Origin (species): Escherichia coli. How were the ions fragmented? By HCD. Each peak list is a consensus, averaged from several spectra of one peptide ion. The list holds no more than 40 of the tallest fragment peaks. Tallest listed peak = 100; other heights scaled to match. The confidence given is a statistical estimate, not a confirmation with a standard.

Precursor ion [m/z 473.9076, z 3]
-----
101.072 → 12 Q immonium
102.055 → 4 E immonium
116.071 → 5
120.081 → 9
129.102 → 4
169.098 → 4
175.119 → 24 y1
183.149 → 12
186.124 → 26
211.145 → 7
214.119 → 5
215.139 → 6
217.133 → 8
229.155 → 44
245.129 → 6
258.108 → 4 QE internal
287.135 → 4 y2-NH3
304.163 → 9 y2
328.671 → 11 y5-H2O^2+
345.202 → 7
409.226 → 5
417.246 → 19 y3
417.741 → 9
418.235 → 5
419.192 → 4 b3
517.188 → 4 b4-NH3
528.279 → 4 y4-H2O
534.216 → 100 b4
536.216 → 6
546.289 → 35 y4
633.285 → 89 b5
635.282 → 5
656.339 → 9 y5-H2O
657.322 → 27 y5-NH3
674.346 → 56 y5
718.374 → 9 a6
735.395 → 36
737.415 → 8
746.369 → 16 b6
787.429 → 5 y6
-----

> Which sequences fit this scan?
RMMDVIQEIER (prob. 0.99)

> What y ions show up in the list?
y1, y2, y3, y4, y5 and y6.

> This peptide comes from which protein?
Protein phosphatase CheZ (cheZ, P0A9H9), residues 151 to 161.